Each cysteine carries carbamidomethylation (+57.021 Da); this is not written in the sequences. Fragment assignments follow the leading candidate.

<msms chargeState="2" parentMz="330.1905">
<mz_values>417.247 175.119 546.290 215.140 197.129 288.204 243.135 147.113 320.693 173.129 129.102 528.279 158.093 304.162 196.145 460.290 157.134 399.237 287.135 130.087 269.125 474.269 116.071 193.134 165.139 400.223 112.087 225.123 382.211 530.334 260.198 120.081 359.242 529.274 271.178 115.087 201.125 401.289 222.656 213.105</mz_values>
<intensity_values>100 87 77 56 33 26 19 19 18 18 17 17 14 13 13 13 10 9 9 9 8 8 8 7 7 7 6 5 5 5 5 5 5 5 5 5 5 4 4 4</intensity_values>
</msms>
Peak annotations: 147.113 is y1+, 417.247 is y5+, 530.334 is y6+, 243.135 is b2+, 129.102 is y1-H2O+, 130.087 is y1-NH3+, 201.125 is y2-NH3+, 271.178 is y3-H2O+, 400.223 is y5-NH3+, 225.123 is b2-H2O+, 215.140 is a2+
Interpretation: [+42.0106]-SIGAAAK
Estimated confidence: 70%
Other contenders: none
Precursor neutral mass: 658.366 Da

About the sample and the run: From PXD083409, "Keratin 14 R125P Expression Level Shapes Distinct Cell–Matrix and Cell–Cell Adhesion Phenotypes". The sample was obtained from Homo sapiens. Proteins were subjected to digestion with trypsin. MS/MS acquired on Q Exactive HF.